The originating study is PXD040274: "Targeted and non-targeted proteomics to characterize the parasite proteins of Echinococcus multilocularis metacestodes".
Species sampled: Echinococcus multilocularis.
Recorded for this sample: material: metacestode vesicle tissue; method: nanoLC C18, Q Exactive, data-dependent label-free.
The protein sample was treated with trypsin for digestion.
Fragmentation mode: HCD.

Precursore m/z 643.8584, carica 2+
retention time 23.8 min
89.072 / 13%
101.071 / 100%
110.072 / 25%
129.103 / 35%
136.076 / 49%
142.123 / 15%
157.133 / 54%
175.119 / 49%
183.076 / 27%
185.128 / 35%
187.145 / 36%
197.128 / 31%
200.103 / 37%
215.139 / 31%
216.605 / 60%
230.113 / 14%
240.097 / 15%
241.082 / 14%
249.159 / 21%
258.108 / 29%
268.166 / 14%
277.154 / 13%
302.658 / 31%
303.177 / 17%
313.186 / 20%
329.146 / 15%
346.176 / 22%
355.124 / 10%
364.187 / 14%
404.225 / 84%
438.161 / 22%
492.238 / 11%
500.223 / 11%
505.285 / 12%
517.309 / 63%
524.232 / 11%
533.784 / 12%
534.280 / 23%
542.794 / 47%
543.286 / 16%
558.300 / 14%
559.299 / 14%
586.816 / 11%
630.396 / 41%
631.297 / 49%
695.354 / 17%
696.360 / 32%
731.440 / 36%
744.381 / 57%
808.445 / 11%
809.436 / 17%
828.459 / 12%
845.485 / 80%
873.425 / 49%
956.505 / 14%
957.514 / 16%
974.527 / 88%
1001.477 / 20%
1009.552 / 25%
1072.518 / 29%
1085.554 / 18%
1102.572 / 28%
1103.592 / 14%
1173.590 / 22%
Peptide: LAQENTLLTQR
Conf.: 99%
Could also be: none
Formula: C54H95N17O19 | Precursor error: +2.5 ppm | Bond coverage: 9 of 10 | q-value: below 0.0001 | Protein: Microtubule associated protein (EmuJ_000420000, A0A068XX55) | Residues: 342-352 | Precursor neutral mass: 1285.702 Da | Order taken from the database: L1-A2
Explained peaks: [(175.119, "y1"), (303.177, "y2"), (404.225, "y3"), (517.309, "y4"), (630.396, "y5"), (731.440, "y6"), (845.485, "y7"), (974.527, "y8"), (185.128, "b2"), (313.186, "b3"), (828.459, "y7-NH3"), (1085.554, "y9-NH3"), (542.794, "y9-H2O²⁺"), (543.286, "y9-NH3²⁺"), (157.133, "a2"), (329.146, "internal AQE"), (101.071, "imm(Q)")]